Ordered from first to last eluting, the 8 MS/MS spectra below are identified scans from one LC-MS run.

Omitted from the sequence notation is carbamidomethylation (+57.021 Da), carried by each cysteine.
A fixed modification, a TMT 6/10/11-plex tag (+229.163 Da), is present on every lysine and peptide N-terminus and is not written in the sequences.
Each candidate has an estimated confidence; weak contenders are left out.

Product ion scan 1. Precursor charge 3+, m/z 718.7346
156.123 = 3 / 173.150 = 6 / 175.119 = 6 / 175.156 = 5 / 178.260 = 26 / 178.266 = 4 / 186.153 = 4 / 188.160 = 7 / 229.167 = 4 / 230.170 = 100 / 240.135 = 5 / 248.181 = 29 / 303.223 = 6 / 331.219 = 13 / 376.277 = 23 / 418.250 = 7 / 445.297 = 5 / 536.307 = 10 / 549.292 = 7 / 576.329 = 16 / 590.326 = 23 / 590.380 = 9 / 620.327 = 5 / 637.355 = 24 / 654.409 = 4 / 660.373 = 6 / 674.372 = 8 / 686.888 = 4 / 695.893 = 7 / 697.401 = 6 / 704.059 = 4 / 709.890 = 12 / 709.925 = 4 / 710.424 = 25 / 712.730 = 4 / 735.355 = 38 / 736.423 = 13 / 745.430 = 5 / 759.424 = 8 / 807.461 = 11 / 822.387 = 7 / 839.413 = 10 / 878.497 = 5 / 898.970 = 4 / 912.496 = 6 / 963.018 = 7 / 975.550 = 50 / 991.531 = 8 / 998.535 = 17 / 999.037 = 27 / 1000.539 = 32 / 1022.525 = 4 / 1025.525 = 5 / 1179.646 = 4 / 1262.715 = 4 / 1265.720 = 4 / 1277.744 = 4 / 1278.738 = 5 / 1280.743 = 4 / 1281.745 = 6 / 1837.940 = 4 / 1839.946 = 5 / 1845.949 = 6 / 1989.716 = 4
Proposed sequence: TSMADSKPAAVTCK (99%)
Mass error: +1.2 ppm
Fragment assignments: 376.277 -> y1, 536.307 -> y2, 637.355 -> y3, 736.423 -> y4, 807.461 -> y5, 878.497 -> y6, 975.550 -> y7, 710.424 -> y9++, 912.496 -> y13++, 331.219 -> b1, 418.250 -> b2, 549.292 -> b3, 620.327 -> b4, 735.355 -> b5, 822.387 -> b6, 1179.646 -> b7, 590.326 -> b7++, 674.372 -> b9++, 709.890 -> b10++, 759.424 -> b11++, 303.223 -> a1, 712.730 -> precursor-H2O+++, 240.135 -> PAA internal, 445.297 -> SK internal, 230.170 -> cleaved tag

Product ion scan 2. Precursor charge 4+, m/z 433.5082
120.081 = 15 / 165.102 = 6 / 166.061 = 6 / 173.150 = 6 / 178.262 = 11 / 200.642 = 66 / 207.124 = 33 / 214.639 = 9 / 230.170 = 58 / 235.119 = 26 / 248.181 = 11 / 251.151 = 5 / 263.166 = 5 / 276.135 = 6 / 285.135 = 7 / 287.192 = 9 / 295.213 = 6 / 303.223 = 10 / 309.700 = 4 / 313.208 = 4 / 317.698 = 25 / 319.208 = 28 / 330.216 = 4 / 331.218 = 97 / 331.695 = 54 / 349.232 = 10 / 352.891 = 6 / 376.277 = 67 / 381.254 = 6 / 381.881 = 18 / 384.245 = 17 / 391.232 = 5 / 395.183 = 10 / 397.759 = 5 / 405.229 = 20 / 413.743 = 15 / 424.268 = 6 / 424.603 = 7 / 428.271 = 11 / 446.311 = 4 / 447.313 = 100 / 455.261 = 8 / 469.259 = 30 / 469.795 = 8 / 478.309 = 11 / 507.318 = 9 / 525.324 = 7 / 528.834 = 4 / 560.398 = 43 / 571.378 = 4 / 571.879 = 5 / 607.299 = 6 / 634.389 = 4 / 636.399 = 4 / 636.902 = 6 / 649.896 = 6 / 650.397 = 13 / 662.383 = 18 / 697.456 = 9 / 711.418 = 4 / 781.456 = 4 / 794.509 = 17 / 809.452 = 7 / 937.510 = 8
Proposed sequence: TPPHFQPHLAK (99%)
Mass error: +0.2 ppm
Fragment assignments: 376.277 -> y1, 447.313 -> y2, 560.398 -> y3, 697.456 -> y4, 349.232 -> y4++, 794.509 -> y5, 397.759 -> y5++, 331.218 -> b1, 428.271 -> b2, 525.324 -> b3, 662.383 -> b4, 331.695 -> b4++, 809.452 -> b5, 405.229 -> b5++, 937.510 -> b6, 469.259 -> b6++, 507.318 -> b3-H2O, 303.223 -> a1, 634.389 -> a4, 781.456 -> a5, 207.124 -> PH-CO internal, 235.119 -> PH internal, 251.151 -> HL internal, 276.135 -> FQ internal, 285.135 -> HF internal, 607.299 -> PPHFQ internal, 120.081 -> imm. F, 230.170 -> cleaved tag

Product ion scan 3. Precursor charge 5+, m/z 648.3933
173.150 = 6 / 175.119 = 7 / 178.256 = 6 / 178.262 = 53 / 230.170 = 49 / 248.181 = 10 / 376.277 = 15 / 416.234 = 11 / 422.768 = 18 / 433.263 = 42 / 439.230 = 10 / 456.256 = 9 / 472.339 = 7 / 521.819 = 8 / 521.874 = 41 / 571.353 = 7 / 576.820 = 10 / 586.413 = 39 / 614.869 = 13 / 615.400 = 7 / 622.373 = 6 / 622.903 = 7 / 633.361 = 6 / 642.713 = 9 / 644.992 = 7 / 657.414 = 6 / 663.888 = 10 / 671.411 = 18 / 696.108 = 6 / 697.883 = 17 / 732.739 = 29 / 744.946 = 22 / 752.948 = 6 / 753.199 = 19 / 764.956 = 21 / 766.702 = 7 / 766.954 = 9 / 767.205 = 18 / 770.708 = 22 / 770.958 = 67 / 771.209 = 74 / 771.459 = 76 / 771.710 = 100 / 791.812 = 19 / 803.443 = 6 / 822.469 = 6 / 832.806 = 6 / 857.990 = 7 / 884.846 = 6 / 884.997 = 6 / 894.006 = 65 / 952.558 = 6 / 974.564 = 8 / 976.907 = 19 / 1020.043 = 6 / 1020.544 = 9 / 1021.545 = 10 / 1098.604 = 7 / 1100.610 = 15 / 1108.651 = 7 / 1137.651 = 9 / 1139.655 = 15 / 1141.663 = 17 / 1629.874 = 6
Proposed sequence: YKDGTELELKESDVKPLK (99%)
Mass error: +1.7 ppm
Fragment assignments: 376.277 -> y1, 586.413 -> y3, 472.339 -> y4++, 521.874 -> y5++, 622.903 -> y7++, 615.400 -> y10+++, 696.108 -> y12+++, 791.812 -> y15+++, 433.263 -> b3++, 576.820 -> b6++, 633.361 -> b7++, 697.883 -> b8++, 622.373 -> b10+++, 1098.604 -> b13++, 732.739 -> b13+++, 884.846 -> b15+++, 644.992 -> precursor-NH3^5, 230.170 -> cleaved tag

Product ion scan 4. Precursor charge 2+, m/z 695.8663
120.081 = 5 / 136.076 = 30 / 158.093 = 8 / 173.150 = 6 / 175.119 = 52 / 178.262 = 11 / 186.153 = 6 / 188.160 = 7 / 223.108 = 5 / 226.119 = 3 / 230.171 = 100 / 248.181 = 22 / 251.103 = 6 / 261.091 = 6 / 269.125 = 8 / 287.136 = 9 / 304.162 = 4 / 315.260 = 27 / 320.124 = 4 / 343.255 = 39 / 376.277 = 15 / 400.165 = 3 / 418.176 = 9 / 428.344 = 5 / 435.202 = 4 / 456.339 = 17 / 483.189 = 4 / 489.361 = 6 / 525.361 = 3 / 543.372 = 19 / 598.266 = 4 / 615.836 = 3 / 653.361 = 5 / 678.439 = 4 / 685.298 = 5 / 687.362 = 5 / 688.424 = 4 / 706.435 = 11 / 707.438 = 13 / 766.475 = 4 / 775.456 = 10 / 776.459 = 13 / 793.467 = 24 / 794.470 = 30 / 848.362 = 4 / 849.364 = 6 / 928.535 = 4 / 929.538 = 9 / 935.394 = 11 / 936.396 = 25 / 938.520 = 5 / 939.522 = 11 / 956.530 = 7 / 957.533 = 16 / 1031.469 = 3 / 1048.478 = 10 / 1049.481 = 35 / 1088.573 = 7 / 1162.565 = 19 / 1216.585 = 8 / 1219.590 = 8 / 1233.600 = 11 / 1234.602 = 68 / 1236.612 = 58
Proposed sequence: LISYSYMER (99%)
Mass error: +1.1 ppm
Fragment assignments: 175.119 -> y1, 304.162 -> y2, 435.202 -> y3, 598.266 -> y4, 685.298 -> y5, 848.362 -> y6, 935.394 -> y7, 1048.478 -> y8, 343.255 -> b1, 456.339 -> b2, 543.372 -> b3, 706.435 -> b4, 793.467 -> b5, 956.530 -> b6, 158.093 -> y1-NH3, 287.136 -> y2-NH3, 418.176 -> y3-NH3, 525.361 -> b3-H2O, 688.424 -> b4-H2O, 775.456 -> b5-H2O, 938.520 -> b6-H2O, 315.260 -> a1, 428.344 -> a2, 678.439 -> a4, 928.535 -> a6, 136.076 -> imm. Y, 230.171 -> cleaved tag

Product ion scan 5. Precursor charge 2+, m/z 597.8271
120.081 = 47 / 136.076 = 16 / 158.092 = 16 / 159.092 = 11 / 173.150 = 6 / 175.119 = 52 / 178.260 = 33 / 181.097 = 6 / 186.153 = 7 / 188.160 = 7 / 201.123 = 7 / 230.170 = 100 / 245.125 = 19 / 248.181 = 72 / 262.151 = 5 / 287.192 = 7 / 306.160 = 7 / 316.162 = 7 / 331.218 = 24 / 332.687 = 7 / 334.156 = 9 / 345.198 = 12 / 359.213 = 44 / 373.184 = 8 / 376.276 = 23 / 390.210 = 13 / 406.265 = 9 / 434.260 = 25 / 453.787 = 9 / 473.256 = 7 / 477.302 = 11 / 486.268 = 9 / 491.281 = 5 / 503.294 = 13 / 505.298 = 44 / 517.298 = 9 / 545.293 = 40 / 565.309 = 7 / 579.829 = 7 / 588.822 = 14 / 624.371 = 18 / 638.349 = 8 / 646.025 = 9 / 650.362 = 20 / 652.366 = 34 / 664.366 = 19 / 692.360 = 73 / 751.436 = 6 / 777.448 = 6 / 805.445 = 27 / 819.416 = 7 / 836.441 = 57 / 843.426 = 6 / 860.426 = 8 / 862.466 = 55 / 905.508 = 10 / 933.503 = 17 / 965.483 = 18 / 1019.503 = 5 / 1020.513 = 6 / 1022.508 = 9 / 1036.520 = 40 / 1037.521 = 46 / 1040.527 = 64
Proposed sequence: EWFLGASR (99%)
Mass error: +0.0 ppm
Fragment assignments: 175.119 -> y1, 262.151 -> y2, 390.210 -> y4, 503.294 -> y5, 650.362 -> y6, 836.441 -> y7, 359.213 -> b1, 545.293 -> b2, 692.360 -> b3, 805.445 -> b4, 862.466 -> b5, 933.503 -> b6, 158.092 -> y1-NH3, 245.125 -> y2-NH3, 316.162 -> y3-NH3, 373.184 -> y4-NH3, 486.268 -> y5-NH3, 819.416 -> y7-NH3, 331.218 -> a1, 517.298 -> a2, 664.366 -> a3, 777.448 -> a4, 905.508 -> a6, 588.822 -> precursor-H2O++, 306.160 -> WF-CO internal, 334.156 -> WF internal, 120.081 -> imm. F, 159.092 -> imm. W, 230.170 -> cleaved tag

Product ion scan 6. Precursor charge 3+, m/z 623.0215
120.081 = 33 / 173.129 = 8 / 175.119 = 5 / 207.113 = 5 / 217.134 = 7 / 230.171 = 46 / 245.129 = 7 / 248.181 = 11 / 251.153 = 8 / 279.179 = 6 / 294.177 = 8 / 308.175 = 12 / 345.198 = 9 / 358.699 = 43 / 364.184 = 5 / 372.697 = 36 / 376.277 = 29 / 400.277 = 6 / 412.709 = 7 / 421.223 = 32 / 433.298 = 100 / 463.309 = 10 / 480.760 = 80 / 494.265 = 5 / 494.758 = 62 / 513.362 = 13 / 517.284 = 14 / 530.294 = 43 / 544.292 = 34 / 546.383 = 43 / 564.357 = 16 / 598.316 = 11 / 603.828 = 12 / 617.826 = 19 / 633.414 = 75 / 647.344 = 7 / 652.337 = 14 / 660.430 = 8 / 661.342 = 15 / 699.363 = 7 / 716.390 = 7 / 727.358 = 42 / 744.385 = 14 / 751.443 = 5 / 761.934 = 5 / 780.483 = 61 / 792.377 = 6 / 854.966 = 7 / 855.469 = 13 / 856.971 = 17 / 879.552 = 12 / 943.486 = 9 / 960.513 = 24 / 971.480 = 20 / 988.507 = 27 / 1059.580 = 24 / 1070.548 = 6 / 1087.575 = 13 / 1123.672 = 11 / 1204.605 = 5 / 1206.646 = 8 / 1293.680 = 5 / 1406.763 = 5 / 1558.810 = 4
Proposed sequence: DRNEPFVFSLGK (99%)
Mass error: +1.1 ppm
Fragment assignments: 376.277 -> y1, 433.298 -> y2, 546.383 -> y3, 633.414 -> y4, 780.483 -> y5, 879.552 -> y6, 1123.672 -> y8, 761.934 -> y11++, 345.198 -> b1, 251.153 -> b2++, 308.175 -> b3++, 744.385 -> b4, 372.697 -> b4++, 421.223 -> b5++, 988.507 -> b6, 494.758 -> b6++, 1087.575 -> b7, 544.292 -> b7++, 617.826 -> b8++, 661.342 -> b9++, 598.316 -> b3-NH3, 727.358 -> b4-NH3, 364.184 -> b4-NH3++, 412.709 -> b5-NH3++, 971.480 -> b6-NH3, 1070.548 -> b7-NH3, 652.337 -> b9-H2O++, 716.390 -> a4, 960.513 -> a6, 1059.580 -> a7, 217.134 -> PF-CO internal, 245.129 -> PF internal, 120.081 -> imm. F, 230.171 -> cleaved tag

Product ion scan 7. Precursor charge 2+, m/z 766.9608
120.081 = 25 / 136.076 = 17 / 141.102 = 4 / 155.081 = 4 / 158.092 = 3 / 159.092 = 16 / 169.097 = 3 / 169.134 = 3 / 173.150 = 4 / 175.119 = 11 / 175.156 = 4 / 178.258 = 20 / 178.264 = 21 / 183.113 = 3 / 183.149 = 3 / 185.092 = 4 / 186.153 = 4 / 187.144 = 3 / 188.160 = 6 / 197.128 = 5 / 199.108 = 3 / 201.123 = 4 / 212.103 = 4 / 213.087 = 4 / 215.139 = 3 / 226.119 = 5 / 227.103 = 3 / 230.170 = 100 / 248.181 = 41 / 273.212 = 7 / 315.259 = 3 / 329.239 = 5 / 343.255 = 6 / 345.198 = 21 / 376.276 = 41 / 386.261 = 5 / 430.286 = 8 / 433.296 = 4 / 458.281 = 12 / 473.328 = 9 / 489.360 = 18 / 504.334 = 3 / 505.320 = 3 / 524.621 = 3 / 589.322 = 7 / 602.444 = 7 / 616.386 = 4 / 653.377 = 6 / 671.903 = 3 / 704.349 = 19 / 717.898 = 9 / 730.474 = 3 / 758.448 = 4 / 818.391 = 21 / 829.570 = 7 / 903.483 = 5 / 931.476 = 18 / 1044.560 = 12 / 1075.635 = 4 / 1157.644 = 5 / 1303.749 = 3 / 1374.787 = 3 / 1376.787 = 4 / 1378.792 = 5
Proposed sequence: DIMDNLILK (99%)
Mass error: +1.4 ppm
Fragment assignments: 376.276 -> y1, 489.360 -> y2, 602.444 -> y3, 829.570 -> y5, 1075.635 -> y7, 345.198 -> b1, 458.281 -> b2, 589.322 -> b3, 704.349 -> b4, 818.391 -> b5, 931.476 -> b6, 1044.560 -> b7, 1157.644 -> b8, 430.286 -> a2, 903.483 -> a6, 758.448 -> precursor-NH3++, 230.170 -> cleaved tag

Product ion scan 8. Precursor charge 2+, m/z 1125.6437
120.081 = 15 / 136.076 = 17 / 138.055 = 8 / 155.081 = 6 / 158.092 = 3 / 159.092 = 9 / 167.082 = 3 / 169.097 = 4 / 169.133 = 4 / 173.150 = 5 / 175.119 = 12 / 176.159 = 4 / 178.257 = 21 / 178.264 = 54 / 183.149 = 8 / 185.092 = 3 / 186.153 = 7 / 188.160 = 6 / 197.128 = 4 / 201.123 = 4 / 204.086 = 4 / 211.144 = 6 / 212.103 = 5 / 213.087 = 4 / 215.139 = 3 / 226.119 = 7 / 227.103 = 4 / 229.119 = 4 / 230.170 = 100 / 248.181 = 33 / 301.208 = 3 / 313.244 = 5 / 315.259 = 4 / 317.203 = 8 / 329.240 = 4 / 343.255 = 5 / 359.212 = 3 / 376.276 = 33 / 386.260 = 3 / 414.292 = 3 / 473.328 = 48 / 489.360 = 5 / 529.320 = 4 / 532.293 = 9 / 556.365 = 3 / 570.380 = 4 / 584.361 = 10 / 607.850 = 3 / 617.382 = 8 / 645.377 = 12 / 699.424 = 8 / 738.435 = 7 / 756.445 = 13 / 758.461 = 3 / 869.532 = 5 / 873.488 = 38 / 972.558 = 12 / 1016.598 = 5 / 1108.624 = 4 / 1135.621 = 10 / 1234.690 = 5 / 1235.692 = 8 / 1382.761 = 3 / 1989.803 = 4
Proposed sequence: STGGILDVYVFLGPEPK (99%)
Mass error: +0.7 ppm
Fragment assignments: 376.276 -> y1, 473.328 -> y2, 699.424 -> y4, 756.445 -> y5, 869.532 -> y6, 1016.598 -> y7, 317.203 -> b1, 532.293 -> b4, 645.377 -> b5, 758.461 -> b6, 873.488 -> b7, 972.558 -> b8, 1135.621 -> b9, 1234.690 -> b10, 584.361 -> y3-H2O, 738.435 -> y5-H2O, 617.382 -> a5, 120.081 -> imm. F, 136.076 -> imm. Y, 230.170 -> cleaved tag

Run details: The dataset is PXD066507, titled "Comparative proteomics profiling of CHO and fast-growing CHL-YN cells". The biological source of the sample is Cricetulus griseus. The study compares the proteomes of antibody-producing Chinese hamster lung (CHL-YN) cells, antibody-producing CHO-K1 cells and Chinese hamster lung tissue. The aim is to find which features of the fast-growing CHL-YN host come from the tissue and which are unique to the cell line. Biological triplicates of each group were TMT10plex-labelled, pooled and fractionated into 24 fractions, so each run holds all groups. Sample conditions: tmt channels: CHO-K1-IgG cells, CHL-YN-IgG cells, lung tissue (triplicates); fraction: 12. The protease used was trypsin. The instrument was Orbitrap Fusion Lumos, and the fragmentation method was HCD.